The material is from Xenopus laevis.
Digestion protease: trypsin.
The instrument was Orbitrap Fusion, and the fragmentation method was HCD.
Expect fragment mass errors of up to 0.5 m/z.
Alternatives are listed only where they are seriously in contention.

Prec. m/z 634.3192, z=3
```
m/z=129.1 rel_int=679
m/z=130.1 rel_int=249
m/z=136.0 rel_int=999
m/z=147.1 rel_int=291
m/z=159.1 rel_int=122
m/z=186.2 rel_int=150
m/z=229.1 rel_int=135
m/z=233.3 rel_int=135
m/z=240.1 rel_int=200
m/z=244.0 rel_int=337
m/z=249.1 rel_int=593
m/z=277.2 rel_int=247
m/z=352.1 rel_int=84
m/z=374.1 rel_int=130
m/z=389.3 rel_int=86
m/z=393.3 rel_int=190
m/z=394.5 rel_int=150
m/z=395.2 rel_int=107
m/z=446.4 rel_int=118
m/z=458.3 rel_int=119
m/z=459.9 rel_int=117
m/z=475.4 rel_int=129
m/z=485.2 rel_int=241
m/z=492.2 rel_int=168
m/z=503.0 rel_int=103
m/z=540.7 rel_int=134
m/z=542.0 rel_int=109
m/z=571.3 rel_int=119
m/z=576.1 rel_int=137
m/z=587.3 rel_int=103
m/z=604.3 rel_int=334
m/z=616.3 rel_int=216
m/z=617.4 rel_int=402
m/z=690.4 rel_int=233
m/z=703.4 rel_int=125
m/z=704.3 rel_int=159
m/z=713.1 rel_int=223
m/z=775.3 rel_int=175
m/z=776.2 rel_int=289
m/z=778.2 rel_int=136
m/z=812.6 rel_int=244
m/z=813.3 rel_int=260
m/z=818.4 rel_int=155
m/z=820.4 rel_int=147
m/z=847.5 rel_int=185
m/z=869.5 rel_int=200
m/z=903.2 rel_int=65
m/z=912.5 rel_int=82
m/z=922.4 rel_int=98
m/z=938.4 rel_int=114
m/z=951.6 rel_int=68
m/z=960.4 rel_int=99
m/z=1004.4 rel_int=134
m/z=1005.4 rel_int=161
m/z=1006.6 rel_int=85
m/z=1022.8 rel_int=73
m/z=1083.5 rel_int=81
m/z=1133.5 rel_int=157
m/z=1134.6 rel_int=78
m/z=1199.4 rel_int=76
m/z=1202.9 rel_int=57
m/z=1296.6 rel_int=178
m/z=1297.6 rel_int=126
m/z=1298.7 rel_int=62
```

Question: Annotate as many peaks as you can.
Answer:
y1: 147.1
y3: 374.1
y5: 604.3
y6: 703.4
y7: 818.4
y8: 1004.4
y9: 1133.5
y10: 1296.6
y11 2+: 713.1
y13 2+: 813.3
b2: 277.2
b8: 1083.5
y1-H2O: 129.1
y4-H2O: 485.2
a2: 249.1
y8 2+ or y4: 503.0
b5-H2O or y5-NH3: 587.3
Imm-Y: 136.0
Imm-W: 159.1
y9 isotope: 1134.6

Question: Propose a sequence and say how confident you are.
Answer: YLAEKYEWDVTEARK
Certainty: 0.99

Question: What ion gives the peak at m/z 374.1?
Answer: Peak at m/z 374.1, assigned y3: the last 3 residues (ARK), charge 1+.

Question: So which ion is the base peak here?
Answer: You are looking at Imm-Y at m/z 136.0, which corresponds to the immonium ion of tyrosine.

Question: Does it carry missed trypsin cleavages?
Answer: 2 altogether: after K5 and R14.